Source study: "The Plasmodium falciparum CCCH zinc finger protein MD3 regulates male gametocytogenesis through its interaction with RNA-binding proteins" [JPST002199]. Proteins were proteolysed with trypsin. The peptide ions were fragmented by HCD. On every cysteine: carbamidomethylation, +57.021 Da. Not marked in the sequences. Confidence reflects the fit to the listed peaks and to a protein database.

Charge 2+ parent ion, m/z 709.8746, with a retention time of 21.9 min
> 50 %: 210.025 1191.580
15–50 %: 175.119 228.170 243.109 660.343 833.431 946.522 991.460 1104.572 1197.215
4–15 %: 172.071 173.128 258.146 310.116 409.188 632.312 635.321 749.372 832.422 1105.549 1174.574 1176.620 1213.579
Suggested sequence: VKSLNQNMESLR
Reliability: confident, 99%
PTMs: none | Calculated monoisotopic mass: 1417.7347 Da | Error: -0.1 ppm | Matched intensity: 45% | Bonds covered: 6 of 11 | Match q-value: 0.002 | Measured neutral mass: 1417.735 Da | Order not shown by the fragments: S3-L4, N5-Q6, M8-L11
Labelled peaks: 175.119 y1 | 228.170 b2 | 243.109 int(NQ) | 635.321 y5 | 660.343 y11++ | 749.372 y6 | 991.460 y8 | 1191.580 y10